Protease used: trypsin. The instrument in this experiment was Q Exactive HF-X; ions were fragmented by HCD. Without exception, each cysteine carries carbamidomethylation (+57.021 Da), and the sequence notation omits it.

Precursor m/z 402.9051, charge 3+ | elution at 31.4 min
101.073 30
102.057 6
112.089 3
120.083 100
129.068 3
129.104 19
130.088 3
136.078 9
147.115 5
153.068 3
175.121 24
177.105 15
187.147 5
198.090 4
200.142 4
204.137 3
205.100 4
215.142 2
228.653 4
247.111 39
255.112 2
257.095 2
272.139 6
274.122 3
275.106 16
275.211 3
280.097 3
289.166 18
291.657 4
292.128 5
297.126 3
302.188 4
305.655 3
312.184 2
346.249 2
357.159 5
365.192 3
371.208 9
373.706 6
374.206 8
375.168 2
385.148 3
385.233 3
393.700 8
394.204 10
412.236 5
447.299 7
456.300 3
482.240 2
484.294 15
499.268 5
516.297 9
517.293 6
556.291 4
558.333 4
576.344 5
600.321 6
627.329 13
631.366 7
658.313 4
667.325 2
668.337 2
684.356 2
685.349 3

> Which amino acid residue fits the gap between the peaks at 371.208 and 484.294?
Observed 113.086, residue mass 113.084, matched to leucine or isoleucine (L/I).

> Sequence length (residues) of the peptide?
Length: 10 residues.

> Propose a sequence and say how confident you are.
VRDLFETAKK
Match confidence: 0.99
Other possibilities: none

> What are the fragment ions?
120.083 → immonium F
129.104 → y1-H2O
484.294 → b4
177.105 → b3-H2O++
371.208 → b3
447.299 → y4
631.366 → b5
102.057 → immonium E
576.344 → y5
147.115 → y1
558.333 → y5-H2O
275.211 → y2
130.088 → y1-NH3
456.300 → a4
112.089 → immonium R-NH3
346.249 → y3